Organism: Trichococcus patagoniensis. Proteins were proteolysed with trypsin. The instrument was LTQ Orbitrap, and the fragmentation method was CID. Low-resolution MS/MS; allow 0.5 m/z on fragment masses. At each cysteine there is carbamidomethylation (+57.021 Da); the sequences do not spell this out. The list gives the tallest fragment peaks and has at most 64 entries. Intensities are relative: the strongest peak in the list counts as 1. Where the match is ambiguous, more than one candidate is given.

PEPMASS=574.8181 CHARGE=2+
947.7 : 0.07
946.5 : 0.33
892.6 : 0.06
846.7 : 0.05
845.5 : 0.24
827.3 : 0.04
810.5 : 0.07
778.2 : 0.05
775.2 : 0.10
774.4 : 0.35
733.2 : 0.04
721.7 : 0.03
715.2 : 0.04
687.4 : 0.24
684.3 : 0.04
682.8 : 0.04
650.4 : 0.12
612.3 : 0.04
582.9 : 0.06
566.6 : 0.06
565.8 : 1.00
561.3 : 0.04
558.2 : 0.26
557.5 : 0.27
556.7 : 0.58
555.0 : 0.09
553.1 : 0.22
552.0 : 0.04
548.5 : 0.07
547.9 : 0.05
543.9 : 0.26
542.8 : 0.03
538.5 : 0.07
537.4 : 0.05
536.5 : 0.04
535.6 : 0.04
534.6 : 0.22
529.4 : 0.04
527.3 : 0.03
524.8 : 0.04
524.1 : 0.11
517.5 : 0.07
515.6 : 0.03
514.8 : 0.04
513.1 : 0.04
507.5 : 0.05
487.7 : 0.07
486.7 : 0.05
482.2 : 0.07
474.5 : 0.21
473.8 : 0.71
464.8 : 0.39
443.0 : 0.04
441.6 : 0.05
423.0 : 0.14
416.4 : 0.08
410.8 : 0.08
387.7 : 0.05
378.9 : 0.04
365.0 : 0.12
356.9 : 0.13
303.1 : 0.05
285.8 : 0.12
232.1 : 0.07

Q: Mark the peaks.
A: y2+ +KR = 303.1; y3+ +L = 416.4; y6+ +EAA = 687.4; y7+ +S = 774.4; y7++ = 387.7; y8+ +A = 845.5; y9+ +T = 946.5; y9++ = 473.8; b8+ = 733.2; y9-H2O++ = 464.8; parent-H2O++ = 565.8; y7+ isotope = 775.2; y9+ isotope = 947.7

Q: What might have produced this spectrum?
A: TTTASEAALKR
Assignment confidence: secure